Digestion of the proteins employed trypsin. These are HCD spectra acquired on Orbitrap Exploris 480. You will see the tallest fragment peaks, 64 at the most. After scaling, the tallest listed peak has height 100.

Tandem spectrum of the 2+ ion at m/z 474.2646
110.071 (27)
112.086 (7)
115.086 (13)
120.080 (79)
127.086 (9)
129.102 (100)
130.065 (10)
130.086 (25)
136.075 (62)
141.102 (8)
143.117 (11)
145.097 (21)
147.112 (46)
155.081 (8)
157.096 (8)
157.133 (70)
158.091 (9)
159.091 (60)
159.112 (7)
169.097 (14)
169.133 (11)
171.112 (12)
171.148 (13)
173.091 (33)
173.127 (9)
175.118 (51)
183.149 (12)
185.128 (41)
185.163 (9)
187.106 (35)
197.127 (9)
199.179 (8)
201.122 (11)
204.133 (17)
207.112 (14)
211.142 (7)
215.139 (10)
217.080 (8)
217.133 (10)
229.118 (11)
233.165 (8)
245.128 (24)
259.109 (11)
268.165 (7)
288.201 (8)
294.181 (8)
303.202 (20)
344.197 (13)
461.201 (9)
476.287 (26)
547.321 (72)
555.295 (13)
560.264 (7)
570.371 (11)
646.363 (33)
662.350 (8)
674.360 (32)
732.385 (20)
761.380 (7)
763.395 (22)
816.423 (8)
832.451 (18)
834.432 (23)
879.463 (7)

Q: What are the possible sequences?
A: IATDPFVGK
Confidence in the match: 99%

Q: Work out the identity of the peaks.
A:
ion	m/z
y1	147.112
y2	204.133
y3	303.202
y5	547.321
y6	662.350
y7	763.395
y8	834.432
b2	185.128
y1-H2O	129.102
y1-NH3	130.086
y2-NH3	187.106
y8-H2O	816.423
b3-H2O	268.165
a2	157.133
int. PFV	344.197
int. TDPF	461.201
Imm-F	120.080

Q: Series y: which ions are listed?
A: y1, y2, y3, y5, y6, y7 and y8.

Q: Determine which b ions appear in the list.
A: b2.

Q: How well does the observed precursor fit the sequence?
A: Calculated m/z 474.2635 implies an error of +2.4 ppm.